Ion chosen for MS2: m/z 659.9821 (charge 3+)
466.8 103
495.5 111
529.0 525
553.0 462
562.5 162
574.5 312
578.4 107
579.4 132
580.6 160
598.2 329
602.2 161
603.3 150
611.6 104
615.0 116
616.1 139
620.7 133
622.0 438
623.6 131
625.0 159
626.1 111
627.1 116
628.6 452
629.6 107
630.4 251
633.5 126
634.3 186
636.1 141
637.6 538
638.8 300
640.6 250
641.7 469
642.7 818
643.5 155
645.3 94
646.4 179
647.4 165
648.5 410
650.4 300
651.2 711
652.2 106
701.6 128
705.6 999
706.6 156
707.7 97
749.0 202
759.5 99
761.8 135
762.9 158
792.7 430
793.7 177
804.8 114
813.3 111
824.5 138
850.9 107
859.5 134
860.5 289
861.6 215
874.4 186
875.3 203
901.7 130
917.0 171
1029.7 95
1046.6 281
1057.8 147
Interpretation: DAAHSYNDGDKVPLYANK
Probability: 0.99
PTMs: none
Calculated mass: 1976.9228 Da
Precursor error: +0.8 ppm
Share of listed intensity explained: 40%
Cleavages seen: 13 of 17
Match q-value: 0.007
Observed mass: 1976.924 Da
Termini: one end was not made by the enzyme
Annotation:
| m/z | ion |
|---|---|
| 495.5 | y4 |
| 529.0 | y14^3 |
| 553.0 | y10^2 |
| 574.5 | y15^3 |
| 598.2 | y16^3 |
| 622.0 | y17^3 |
| 628.6 | b12-18^2 |
| 637.6 | b12^2 |
| 645.3 | b6 |
| 705.6 | y6 |
| 706.6 | y6 13C |
| 749.0 | y13^2 |
| 759.5 | b7 |
| 792.7 | y14^2 |
| 804.8 | y7 |
| 859.5 | b16^2 |
| 874.4 | b8 |
| 1046.6 | b10 |

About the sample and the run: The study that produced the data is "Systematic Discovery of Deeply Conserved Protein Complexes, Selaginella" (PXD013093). Sample source (organism): Selaginella moellendorffii. Sample conditions: run type: fraction series; material: green tissue; extract: native protein extract, size exclusion chromatography; fraction: SEC fraction 03. The protease here was trypsin. Acquisition was done on Orbitrap Fusion Lumos. Fragment tolerance: 0.5 m/z.